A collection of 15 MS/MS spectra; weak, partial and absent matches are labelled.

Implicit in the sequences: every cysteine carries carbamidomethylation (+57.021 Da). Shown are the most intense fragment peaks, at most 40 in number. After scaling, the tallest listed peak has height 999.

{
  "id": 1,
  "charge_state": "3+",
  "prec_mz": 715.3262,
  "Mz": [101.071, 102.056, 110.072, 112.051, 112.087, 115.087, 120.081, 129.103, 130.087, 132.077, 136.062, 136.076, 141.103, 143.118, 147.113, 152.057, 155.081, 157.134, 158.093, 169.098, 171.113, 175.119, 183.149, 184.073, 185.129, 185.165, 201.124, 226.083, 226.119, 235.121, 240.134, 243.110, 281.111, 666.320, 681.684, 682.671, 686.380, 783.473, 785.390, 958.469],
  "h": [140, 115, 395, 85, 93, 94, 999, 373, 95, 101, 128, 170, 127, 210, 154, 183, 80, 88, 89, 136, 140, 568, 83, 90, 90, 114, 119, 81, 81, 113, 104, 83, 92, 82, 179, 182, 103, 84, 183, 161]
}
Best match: LRADSNQPHS[Phospho]PTMELPDR 60%
Annotated peaks: 101.071: imm. Q; 102.056: imm. E; 110.072: imm. H; 112.087: imm. R-NH3; 158.093: y1-NH3; 175.119: y1; 682.671: precursor-H3PO4+++; 785.390: b7; 958.469: y8

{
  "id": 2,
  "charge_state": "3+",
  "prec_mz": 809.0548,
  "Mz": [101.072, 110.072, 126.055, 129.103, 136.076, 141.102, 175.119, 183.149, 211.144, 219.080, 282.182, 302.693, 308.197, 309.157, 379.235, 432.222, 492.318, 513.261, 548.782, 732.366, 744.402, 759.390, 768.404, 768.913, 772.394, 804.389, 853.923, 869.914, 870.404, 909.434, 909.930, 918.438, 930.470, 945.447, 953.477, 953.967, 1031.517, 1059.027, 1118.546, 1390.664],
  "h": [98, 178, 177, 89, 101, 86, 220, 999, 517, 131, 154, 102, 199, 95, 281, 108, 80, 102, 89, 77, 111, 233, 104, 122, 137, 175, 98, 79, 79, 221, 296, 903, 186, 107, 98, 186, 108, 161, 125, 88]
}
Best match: LPPIAPPNHSNASTGTGTLS[Phospho]AGER 85%; LPPIAPPNHSNASTGTGT[Phospho]LSAGER 10%
Monoisotopic mass: 2424.1435 Da
Precursor error: -0.4 ppm
Organism: Neurospora crassa
Annotated peaks for the leading candidate: 110.072: imm. H; 175.119: y1; 183.149: a2; 211.144: b2; 282.182: int. PIA; 308.197: b3; 309.157: int. PPN; 379.235: int. PPIA; 432.222: y4; 492.318: b5; 772.394: y8-H3PO4; 869.914: y18-H3PO4++; 918.438: y19-H3PO4++; 930.470: y10-H3PO4; 1031.517: y11-H3PO4; 1059.027: y22-H3PO4++; 1118.546: y12-H3PO4; 1390.664: y15-H3PO4

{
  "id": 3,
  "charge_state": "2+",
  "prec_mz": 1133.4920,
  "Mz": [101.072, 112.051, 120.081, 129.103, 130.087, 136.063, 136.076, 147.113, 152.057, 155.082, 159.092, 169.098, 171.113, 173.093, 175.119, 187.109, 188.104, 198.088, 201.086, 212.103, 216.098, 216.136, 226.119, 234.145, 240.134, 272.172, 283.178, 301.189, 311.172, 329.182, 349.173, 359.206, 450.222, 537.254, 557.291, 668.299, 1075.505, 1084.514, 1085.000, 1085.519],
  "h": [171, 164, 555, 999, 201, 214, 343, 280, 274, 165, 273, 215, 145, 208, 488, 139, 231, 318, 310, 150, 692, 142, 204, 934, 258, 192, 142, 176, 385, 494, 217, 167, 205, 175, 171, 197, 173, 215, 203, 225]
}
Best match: NTLFTQVANRNS[Phospho]GDMSTDSK 65%; NTLFT[Phospho]QVANRNSGDMSTDSK 25%
Organism: Neurospora crassa
Annotated peaks for the leading candidate: 101.072: imm. Q; 120.081: imm. F; 129.103: y1-H2O; 130.087: y1-NH3; 147.113: y1; 171.113: int. VA; 188.104: a2; 198.088: b2-H2O; 216.098: b2; 216.136: y2-H2O; 234.145: y2; 301.189: a3; 311.172: b3-H2O; 329.182: b3; 349.173: y3; 450.222: y4; 537.254: y5; 668.299: y6; 1084.514: precursor-H3PO4++

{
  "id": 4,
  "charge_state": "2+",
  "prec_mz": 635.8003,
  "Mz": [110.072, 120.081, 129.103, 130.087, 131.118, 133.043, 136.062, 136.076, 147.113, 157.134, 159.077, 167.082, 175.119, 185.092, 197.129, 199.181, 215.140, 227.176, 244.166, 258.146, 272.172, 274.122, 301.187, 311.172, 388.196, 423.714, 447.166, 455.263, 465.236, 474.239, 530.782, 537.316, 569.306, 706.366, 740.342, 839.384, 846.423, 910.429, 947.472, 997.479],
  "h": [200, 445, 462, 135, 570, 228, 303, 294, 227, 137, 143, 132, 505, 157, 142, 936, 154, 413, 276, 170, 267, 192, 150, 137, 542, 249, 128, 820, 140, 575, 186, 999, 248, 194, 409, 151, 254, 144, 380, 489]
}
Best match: LCSAVYICER 90%
Monoisotopic mass: 1269.5846 Da
Precursor error: +1.2 ppm
Organism: Neurospora crassa
Annotated peaks: 133.043: imm. C(cam); 136.076: imm. Y; 175.119: y1; 274.122: b2; 447.166: y3-NH3; 740.342: y5; 997.479: y8

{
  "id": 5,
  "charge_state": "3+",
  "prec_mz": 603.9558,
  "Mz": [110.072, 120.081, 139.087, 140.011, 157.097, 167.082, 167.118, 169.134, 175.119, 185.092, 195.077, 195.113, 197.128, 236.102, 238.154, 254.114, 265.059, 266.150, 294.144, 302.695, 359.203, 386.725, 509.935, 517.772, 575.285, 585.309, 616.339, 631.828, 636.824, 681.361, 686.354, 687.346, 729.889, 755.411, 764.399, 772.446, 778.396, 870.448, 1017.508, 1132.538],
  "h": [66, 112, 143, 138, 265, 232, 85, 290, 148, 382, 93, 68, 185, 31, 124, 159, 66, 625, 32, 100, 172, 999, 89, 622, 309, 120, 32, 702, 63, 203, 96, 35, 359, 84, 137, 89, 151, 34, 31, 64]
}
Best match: SPS[Phospho]PVIDFDGLSRPSR 85%; S[Phospho]PSPVIDFDGLSRPSR 15%
Monoisotopic mass: 1808.8458 Da
Precursor error: -0.1 ppm
Organism: Neurospora crassa
Annotated peaks for the leading candidate: 120.081: imm. F; 157.097: a2; 167.082: b2-H2O; 169.134: int. PV-CO; 175.119: y1; 185.092: b2; 197.128: int. PV; 254.114: b3-H3PO4; 265.059: int. PS[Phospho]; 359.203: y3; 386.725: y7++; 517.772: y9++; 575.285: y10++; 585.309: y5-NH3; 631.828: y11++; 681.361: y12++; 729.889: y13++; 755.411: y7-NH3; 764.399: y14-H3PO4++; 772.446: y7; 870.448: y8-NH3; 1017.508: y9-NH3; 1132.538: y10-NH3

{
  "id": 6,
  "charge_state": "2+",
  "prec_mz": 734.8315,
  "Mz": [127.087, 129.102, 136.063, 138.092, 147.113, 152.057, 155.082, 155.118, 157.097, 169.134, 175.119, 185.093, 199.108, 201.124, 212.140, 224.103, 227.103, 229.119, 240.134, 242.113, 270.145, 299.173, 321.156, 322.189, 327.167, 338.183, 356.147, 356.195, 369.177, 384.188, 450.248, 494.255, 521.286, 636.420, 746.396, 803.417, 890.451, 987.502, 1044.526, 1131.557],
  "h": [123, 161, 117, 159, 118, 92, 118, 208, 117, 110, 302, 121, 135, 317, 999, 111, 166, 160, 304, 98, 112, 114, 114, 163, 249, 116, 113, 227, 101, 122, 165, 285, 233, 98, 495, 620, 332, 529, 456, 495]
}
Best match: GS[Phospho]ISGPSGPQAQFR 98%
Monoisotopic mass: 1467.6508 Da
Precursor error: -1.6 ppm
Organism: Neurospora crassa
Annotated peaks: 127.087: int. GP-CO; 155.082: int. GP; 157.097: int. PS-CO; 175.119: y1; 185.093: int. PS; 201.124: int. IS; 224.103: int. SGP-H2O; 240.134: b3-H3PO4; 242.113: int. SGP; 322.189: y2; 327.167: b4-H3PO4; 384.188: b5-H3PO4; 450.248: y3; 494.255: y9++; 521.286: y4; 746.396: y6; 803.417: y7; 890.451: y8; 987.502: y9; 1044.526: y10; 1131.557: y11

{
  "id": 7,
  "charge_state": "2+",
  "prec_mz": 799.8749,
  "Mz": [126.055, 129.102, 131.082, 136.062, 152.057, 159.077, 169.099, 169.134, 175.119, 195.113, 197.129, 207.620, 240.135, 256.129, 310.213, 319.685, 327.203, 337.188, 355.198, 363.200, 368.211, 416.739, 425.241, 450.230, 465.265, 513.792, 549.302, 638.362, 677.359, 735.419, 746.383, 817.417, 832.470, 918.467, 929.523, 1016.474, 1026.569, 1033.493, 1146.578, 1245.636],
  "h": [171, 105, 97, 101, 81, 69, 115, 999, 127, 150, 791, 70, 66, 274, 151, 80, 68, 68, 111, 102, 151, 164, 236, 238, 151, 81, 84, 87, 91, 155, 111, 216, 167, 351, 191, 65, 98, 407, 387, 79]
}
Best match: SAPVLDTAS[Phospho]QVSSTR 98%
Monoisotopic mass: 1597.7349 Da
Precursor error: +0.2 ppm
Organism: Neurospora crassa
Annotated peaks: 131.082: a2; 159.077: b2; 175.119: y1; 256.129: b3; 310.213: int. PVL; 327.203: a4; 337.188: b4-H2O; 355.198: b4; 363.200: y3; 425.241: int. PVLD; 450.230: y4; 549.302: y5; 677.359: y6; 746.383: y7-H3PO4; 817.417: y8-H3PO4; 918.467: y9-H3PO4; 1033.493: y10-H3PO4; 1146.578: y11-H3PO4; 1245.636: y12-H3PO4

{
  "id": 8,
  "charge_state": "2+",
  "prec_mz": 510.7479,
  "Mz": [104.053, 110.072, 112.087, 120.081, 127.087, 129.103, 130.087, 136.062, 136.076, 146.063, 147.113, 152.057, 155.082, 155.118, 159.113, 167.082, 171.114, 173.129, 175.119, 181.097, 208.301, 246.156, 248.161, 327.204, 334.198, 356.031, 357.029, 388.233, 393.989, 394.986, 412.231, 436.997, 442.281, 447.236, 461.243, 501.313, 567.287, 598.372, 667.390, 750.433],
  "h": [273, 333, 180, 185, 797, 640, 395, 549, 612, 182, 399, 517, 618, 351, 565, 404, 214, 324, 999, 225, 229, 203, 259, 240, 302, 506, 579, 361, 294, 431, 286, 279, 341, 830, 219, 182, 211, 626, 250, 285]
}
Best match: GPTS[Phospho]PIAAAR 99%
Monoisotopic mass: 1019.4801 Da
Precursor error: +1.1 ppm
Organism: Neurospora crassa
Annotated peaks: 112.087: imm. R-NH3; 127.087: a2; 155.082: b2; 175.119: y1; 246.156: y2; 327.204: int. IAAA; 334.198: y7-H3PO4++; 388.233: y4; 501.313: y5; 598.372: y6; 667.390: y7-H3PO4

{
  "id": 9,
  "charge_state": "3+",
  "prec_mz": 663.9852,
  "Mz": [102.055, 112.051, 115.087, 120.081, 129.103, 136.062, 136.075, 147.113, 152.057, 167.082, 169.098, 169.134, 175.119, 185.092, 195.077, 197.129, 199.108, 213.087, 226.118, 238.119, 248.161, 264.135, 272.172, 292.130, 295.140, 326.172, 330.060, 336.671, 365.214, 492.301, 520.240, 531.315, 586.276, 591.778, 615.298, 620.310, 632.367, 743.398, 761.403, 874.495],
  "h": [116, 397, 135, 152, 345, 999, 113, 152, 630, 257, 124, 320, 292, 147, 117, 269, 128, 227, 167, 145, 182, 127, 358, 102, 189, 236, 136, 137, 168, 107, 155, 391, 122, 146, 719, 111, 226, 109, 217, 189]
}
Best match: [Acetyl]-STPVEPQS[Phospho]PALETPSVTK 60%; [Acetyl]-ST[Phospho]PVEPQSPALETPSVTK 15%; [Acetyl]-S[Phospho]TPVEPQSPALETPSVTK 10%
Organism: Neurospora crassa
Annotated peaks for the leading candidate: 102.055: a1; 129.103: y1-H2O; 147.113: y1; 213.087: b2-H2O; 248.161: y2; 531.315: y5; 632.367: y6; 743.398: y7-H2O; 761.403: y7; 874.495: y8

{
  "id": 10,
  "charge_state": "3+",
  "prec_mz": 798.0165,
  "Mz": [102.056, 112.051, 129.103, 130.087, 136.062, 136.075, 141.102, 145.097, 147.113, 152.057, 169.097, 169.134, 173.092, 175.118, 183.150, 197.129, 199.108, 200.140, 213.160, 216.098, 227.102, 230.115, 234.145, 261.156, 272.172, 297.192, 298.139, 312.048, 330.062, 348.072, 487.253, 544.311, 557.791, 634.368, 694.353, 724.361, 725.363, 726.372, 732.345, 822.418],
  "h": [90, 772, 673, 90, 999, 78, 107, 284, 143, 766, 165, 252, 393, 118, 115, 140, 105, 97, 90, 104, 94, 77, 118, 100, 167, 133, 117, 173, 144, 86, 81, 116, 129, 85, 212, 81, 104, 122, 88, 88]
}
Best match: SKSQIPESSDGESS[Phospho]ASATETVSK 20%; SKSQIPESSDGES[Phospho]SASATETVSK 15%; SKSQIPES[Phospho]SDGESSASATETVSK 5%; SKSQIPESS[Phospho]DGESSASATETVSK 5%
Annotated peaks for the leading candidate: 102.056: imm. E; 129.103: y1-H2O; 130.087: y1-NH3; 147.113: y1; 199.108: b2-NH3; 234.145: y2; 544.311: b5; 822.418: y8

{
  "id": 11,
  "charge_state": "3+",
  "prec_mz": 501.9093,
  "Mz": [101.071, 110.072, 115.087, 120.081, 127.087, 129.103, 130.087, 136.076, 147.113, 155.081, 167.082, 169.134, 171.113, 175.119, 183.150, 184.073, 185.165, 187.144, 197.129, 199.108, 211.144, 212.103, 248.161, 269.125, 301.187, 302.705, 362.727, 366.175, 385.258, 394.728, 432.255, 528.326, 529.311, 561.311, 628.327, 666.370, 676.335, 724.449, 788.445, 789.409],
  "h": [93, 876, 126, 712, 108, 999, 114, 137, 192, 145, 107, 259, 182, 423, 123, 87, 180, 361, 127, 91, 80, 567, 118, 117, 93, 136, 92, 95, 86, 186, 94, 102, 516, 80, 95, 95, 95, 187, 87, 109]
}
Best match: KSS[Phospho]MPNLHPSGIR 70%; KS[Phospho]SMPNLHPSGIR 20%
Organism: Neurospora crassa
Annotated peaks for the leading candidate: 110.072: imm. H; 175.119: y1; 199.108: b2-NH3; 432.255: y4; 529.311: y5; 666.370: y6

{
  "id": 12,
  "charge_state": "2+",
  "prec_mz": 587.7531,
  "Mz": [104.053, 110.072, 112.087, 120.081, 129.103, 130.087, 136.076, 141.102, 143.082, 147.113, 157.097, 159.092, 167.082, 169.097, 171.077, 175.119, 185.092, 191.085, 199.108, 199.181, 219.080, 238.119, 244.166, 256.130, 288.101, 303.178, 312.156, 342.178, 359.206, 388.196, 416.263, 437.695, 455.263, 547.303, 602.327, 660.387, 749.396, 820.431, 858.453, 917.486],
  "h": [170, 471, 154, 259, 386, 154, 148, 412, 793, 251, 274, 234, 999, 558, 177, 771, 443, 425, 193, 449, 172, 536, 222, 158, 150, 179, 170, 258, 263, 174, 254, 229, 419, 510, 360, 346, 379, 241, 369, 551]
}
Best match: SMS[Phospho]ELMLQR 99%
Monoisotopic mass: 1173.4923 Da
Precursor error: -0.6 ppm
Organism: Neurospora crassa
Annotated peaks: 104.053: imm. M; 112.087: imm. R-NH3; 175.119: y1; 191.085: a2; 219.080: b2; 288.101: b3-H3PO4; 303.178: y2; 416.263: y3; 547.303: y4; 660.387: y5; 858.453: y7-H3PO4

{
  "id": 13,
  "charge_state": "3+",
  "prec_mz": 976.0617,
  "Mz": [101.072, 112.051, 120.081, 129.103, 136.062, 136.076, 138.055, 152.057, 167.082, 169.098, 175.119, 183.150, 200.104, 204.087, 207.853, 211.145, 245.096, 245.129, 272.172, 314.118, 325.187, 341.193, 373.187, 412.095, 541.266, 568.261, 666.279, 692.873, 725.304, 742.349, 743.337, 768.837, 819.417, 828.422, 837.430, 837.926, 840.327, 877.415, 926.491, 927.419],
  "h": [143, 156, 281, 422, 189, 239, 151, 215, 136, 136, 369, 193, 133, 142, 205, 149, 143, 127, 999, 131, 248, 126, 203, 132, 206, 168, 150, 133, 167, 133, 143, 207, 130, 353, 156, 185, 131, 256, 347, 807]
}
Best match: M[Oxidation]SPLNTDSSPFQSSPMS[Phospho]PVDNATS[Phospho]PR 30%; MS[Phospho]PLNTDSSPFQSSPM[Oxidation]SPVDNATS[Phospho]PR 10%; M[Oxidation]SPLNTDSSPFQSS[Phospho]PMSPVDNATS[Phospho]PR 5%
Annotated peaks for the leading candidate: 101.072: imm. Q; 120.081: imm. F; 175.119: y1; 272.172: y2; 314.118: b3-H2O; 325.187: int. PLN; 341.193: y3-H3PO4; 373.187: int. PFQ; 725.304: y6; 742.349: y7-H3PO4; 840.327: y7

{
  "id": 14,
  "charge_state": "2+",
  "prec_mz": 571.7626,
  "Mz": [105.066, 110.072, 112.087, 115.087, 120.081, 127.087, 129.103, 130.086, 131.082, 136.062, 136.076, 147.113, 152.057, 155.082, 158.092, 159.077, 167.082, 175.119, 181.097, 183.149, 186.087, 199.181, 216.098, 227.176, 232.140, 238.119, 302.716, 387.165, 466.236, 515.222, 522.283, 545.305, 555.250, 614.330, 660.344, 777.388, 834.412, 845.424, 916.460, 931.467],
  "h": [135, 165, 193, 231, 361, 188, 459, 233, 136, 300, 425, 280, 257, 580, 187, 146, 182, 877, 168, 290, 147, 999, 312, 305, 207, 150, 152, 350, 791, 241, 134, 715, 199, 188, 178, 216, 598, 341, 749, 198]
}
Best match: IPGYS[Phospho]PATTR 90%
Monoisotopic mass: 1141.5169 Da
Precursor error: -5.5 ppm
Organism: Neurospora crassa
Annotated peaks: 112.087: imm. R-NH3; 136.076: imm. Y; 158.092: y1-NH3; 175.119: y1; 183.149: a2; 466.236: y9-H3PO4++; 515.222: y9++; 545.305: y5; 614.330: y6-H3PO4; 777.388: y7-H3PO4; 834.412: y8-H3PO4; 931.467: y9-H3PO4

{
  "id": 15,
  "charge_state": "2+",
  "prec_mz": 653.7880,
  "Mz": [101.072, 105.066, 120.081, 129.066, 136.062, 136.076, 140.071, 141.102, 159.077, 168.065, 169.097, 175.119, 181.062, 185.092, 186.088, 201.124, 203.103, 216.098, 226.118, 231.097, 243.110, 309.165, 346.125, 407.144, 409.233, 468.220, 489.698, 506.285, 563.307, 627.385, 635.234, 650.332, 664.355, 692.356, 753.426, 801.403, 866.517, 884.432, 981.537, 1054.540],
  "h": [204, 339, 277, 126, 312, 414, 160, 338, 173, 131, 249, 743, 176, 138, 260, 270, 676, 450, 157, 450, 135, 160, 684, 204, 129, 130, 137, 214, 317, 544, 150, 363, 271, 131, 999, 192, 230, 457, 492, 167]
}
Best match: TSSS[Phospho]FNVESLR 20%; TSSSFNVES[Phospho]LR 10%; TS[Phospho]SSFNVESLR 10%; TSS[Phospho]SFNVESLR 10%
Annotated peaks for the leading candidate: 120.081: imm. F; 175.119: y1

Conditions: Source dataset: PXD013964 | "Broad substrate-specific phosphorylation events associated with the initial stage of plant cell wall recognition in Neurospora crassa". Sampled organism(s): Neurospora crassa. The enzyme used for digestion was trypsin. Analysis was carried out on Q Exactive.